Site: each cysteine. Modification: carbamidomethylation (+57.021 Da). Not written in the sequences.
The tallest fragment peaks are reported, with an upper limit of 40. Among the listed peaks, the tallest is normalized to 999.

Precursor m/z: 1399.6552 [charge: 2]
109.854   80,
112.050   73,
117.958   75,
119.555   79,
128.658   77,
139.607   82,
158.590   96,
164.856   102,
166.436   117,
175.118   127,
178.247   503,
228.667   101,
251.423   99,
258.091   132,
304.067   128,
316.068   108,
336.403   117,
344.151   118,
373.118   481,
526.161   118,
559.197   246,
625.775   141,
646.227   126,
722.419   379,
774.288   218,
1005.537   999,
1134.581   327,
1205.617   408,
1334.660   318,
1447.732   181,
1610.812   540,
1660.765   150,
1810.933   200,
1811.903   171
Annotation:
  175.118 y1 +R
  722.419 y6
  1005.537 y9 +PAD
  1134.581 y10 +E
  1205.617 y11 +A
  1334.660 y12 +E
  1447.732 y13 +L
  1610.812 y14 +Y
  1810.933 y16 +SI
  258.091 internal PC
  373.118 internal PCD
  559.197 internal PCDW
  646.227 internal PCDWS
  774.288 internal PCDWSQ
Peptide call: DVPCDWSQSIYLEAEPADYITVAR
Probability: 90%
Backbone bonds with an ion: 9 of 23
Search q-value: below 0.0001

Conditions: Species sampled: Prevotella intermedia ATCC 25611 = DSM 20706. Recorded for this sample: strain: ATCC 25611. Digested with trypsin. The instrument was Orbitrap Fusion Lumos.